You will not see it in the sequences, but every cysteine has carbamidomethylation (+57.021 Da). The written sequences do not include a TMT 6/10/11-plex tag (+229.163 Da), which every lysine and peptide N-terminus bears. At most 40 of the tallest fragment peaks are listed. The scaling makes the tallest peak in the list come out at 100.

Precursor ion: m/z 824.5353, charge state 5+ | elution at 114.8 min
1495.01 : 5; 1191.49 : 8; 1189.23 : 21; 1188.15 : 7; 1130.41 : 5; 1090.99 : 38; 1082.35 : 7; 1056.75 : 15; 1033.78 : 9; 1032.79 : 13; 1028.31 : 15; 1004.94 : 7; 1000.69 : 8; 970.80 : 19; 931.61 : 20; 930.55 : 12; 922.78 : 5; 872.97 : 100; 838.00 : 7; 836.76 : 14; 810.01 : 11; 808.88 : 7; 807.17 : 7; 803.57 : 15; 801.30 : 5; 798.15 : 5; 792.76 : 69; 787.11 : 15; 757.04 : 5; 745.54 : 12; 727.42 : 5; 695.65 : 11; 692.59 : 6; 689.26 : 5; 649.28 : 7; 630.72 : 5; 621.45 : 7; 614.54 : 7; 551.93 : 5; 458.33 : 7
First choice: GNCFCYGHASECAPVDGFNEEVEGM(ox)VHGHCMCR
How sure: tentative
Lower-ranked matches: GNCFCYGHASECAPVDGFNEEVEGMVHGHCM(ox)CR, speculative
Taxon: Homo sapiens
Annotated peaks for the leading candidate:
630.72,y(10)++
695.65,y(11)++
1032.79,y(17)++
689.26,y(17)+++
727.42,y(18)+++
792.76,y(20)+++
692.59,b(10)++
757.04,b(11)++
836.76,b(12)++
970.80,b(15)++
1028.31,b(16)++
1056.75,b(17)++

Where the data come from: organism=Homo sapiens. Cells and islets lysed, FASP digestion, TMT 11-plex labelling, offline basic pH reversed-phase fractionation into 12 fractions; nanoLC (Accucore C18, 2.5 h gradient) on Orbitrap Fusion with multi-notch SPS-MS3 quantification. Experimental condition: run type: fraction series; material: hiPSC-derived pancreatic endocrine cells and adult pancreatic islets (mixed in TMT pool); extract: basic pH reversed-phase peptide fraction. Proteins were cut into peptides with trypsin. Tandem mass spectra were obtained on Orbitrap Fusion by means of CID fragmentation. MS2 resolution: low (0.5 m/z tolerance).